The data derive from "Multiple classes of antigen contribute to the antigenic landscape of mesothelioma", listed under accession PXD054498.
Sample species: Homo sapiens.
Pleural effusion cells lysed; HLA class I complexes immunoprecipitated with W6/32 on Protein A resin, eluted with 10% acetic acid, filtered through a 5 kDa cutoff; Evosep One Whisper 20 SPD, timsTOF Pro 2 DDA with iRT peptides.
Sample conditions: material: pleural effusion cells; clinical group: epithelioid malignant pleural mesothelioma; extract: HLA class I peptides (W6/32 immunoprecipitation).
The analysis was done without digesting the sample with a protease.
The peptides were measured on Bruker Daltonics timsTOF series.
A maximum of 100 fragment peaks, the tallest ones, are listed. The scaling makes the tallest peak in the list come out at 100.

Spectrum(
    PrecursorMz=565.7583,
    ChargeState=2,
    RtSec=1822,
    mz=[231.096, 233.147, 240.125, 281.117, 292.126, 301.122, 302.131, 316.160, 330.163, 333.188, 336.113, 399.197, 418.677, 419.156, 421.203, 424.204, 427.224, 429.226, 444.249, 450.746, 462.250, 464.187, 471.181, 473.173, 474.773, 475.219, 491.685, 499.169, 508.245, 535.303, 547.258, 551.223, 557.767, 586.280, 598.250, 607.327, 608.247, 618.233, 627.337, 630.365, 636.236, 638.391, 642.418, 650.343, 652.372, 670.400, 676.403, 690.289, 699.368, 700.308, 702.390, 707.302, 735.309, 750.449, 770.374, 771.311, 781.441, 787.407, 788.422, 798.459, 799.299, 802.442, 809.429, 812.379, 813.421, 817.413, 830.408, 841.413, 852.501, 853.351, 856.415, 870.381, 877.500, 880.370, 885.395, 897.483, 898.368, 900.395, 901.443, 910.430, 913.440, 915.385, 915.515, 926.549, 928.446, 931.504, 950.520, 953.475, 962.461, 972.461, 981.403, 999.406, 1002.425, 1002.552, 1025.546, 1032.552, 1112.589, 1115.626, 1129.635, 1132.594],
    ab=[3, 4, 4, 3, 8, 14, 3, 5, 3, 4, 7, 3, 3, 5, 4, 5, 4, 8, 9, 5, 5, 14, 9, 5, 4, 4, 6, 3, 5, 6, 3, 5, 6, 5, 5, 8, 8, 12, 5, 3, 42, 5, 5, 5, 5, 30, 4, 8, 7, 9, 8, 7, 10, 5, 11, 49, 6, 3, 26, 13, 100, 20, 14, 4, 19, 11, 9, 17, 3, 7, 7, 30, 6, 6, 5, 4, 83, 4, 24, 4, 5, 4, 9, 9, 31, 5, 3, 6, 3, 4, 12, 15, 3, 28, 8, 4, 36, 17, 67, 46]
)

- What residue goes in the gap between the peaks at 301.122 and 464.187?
  Taking the difference yields 163.065, in agreement with tyrosine (Y), residue mass 163.063.

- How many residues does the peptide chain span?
  Peptide length = 9 residues.

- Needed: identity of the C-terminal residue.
  The residue is leucine or isoleucine (L/I).

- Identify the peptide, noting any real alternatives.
  YHYGDYVTL
Probability: 0.99
Alternative assignments: none found

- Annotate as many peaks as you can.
  233.147 (y2); 301.122 (b2); 464.187 (b3); 636.236 (b5); 799.299 (b6); 898.368 (b7); 999.406 (b8); 812.379 (y7-H2O); 475.219 (y8-H2O²⁺); 618.233 (b5-H2O); 880.370 (b7-H2O); 981.403 (b8-H2O); 608.247 (a5); 771.311 (a6); 870.381 (a7); 336.113 (YGD internal); 473.173 (HYGD internal); 302.131 (b2 isotope)
Likely interfering peptide: KSIDLIQKW, 2+, precursor 565.83. Ions: 333.188 (y2); 670.400 (b6); 798.459 (b7); 802.442 (y6); 915.515 (y7); 926.549 (b8); 1002.552 (y8)